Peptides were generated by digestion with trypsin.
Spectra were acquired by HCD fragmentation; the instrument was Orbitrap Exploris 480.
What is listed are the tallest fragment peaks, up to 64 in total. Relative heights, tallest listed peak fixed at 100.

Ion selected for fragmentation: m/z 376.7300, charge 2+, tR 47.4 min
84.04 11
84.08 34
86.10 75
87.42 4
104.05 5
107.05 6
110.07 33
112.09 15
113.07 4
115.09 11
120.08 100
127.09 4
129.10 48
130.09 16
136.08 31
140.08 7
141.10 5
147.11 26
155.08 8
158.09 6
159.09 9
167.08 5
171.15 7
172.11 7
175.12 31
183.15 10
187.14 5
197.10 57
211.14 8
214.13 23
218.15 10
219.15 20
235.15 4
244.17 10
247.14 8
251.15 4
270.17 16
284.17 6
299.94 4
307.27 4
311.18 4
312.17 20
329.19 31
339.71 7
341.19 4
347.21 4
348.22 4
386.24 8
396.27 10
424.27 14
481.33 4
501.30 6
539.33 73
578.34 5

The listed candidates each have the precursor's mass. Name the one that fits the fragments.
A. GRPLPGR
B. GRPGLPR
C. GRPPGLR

Choice A, GRPLPGR. The b and y ions that match come to 9 for A, 7 for B and 7 for C.

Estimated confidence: 0.95
Peak annotations: L/I immonium 86.10, R-NH3 immonium 112.09, int(PG-CO) 127.09, int(PG) 155.08, y1-NH3 158.09, y1 175.12, int(PL-CO) 183.15, b2-NH3 197.10, int(PL) 211.14, b2 214.13, y5^2+ 270.17, b3 311.18, y3-NH3 312.17, y3 329.19, y6-NH3^2+ 339.71, y6^2+ 348.22, a4 396.27, b4 424.27, y5 539.33, b6 578.34